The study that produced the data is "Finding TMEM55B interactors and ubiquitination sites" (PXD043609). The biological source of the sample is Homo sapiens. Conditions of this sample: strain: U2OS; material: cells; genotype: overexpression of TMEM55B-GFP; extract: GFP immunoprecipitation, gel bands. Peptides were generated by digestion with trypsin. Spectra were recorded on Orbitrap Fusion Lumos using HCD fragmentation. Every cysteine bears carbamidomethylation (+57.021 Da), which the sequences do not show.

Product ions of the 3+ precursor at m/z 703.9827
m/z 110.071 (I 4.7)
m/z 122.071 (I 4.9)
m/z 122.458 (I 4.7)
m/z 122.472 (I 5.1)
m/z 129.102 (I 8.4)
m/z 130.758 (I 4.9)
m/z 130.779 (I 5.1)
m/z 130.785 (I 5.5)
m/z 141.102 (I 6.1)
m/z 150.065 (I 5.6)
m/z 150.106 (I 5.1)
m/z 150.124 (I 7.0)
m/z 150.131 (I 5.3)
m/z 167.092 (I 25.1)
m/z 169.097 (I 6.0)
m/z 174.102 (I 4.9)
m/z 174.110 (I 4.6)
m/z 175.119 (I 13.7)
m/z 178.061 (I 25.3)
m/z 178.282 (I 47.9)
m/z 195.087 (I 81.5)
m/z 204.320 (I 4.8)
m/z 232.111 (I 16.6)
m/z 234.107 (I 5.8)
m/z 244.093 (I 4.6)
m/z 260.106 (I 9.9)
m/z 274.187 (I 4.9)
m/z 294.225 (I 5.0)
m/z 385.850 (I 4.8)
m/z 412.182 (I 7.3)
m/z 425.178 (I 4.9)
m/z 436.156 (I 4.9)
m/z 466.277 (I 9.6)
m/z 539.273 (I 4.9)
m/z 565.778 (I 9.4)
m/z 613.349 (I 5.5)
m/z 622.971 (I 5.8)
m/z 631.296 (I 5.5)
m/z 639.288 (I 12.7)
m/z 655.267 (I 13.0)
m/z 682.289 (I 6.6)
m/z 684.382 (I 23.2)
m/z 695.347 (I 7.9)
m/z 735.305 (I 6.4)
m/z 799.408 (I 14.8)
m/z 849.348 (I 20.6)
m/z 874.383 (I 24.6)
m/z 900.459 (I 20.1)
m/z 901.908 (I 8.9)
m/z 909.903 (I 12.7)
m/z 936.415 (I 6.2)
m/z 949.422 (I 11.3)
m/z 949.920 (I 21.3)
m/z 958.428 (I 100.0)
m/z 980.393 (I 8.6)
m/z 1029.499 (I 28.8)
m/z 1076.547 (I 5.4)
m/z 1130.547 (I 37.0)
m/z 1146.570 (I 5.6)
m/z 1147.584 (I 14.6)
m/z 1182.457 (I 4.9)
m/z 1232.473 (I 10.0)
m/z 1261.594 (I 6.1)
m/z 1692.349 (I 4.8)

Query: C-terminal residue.
Arginine, symbol R.

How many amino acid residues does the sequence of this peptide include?
19 residues.

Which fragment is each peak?
y1 (175.119) | y3 (466.277) | y4 (613.349) | y5 (684.382) | y6 (799.408) | y7 (900.459) | y8 (1029.499) | y9 (1130.547) | y9 2+ (565.778) | y10 (1261.594) | y10 2+ (631.296) | y15 2+ (874.383) | y16 2+ (909.903) | y17 2+ (958.428) | y17 3+ (639.288) | b2 (195.087) | b8 (735.305) | b9 (849.348) | b9 2+ (425.178) | b10 (980.393) | y17-H2O 2+ (949.422) | y17-NH3 2+ (949.920) | a2 (167.092) | internal-PA-CO (141.102) | internal-PA (169.097) | internal-EN (244.093) | internal-PAGGE (412.182) | imm(H) (110.071)

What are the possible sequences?
GHPAGGEENMTETDAFYKR
Match probability: 99%
Other candidates: nothing close